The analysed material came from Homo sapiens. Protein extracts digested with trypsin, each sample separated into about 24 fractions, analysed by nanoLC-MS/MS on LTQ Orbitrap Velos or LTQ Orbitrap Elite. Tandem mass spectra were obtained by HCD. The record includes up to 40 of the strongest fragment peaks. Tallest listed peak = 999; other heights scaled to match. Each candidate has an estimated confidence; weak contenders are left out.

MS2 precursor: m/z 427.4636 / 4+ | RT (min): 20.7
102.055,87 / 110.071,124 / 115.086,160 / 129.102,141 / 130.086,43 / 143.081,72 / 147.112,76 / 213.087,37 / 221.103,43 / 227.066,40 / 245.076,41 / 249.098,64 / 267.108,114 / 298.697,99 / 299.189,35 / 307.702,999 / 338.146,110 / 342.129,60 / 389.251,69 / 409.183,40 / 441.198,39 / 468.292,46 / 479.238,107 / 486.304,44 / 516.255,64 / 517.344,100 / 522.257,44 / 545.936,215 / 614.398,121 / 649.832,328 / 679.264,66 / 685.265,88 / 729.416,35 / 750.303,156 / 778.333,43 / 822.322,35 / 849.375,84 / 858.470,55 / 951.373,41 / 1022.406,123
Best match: AAEHPDEVEDPKNKK
P(correct): 0.99
Elemental formula: C72H115N21O27
Monoisotopic mass: 1705.8271 Da
Explained intensity: 86%
From protein: Small acidic protein (SMAP, O00193)
Taxon: Homo sapiens
Neutral mass: 1705.825 Da
Order taken from the database: P5-E7, E9-D10, N13-K14
Labelled peaks: 102.06 -> imm E, 110.07 -> imm H, 115.09 -> a2, 129.10 -> y1-H2O, 130.09 -> y1-NH3, 143.08 -> b2, 147.11 -> y1, 213.09 -> PD internal, 227.07 -> DE-H2O internal, 245.08 -> DE internal, 249.10 -> EH-H2O internal, 267.11 -> EH internal, 299.19 -> y5-NH3++, 307.70 -> y5++, 338.15 -> AEH internal, 342.13 -> PDE internal, 389.25 -> y3, 409.18 -> b4, 441.20 -> PDEV internal, 468.29 -> PKNK internal, 479.24 -> y12+++, 517.34 -> y4, 522.26 -> y13+++, 545.94 -> y14+++, 614.40 -> y5, 649.83 -> y11++, 685.27 -> PDEVED internal, 750.30 -> b7, 849.38 -> b8, 858.47 -> y7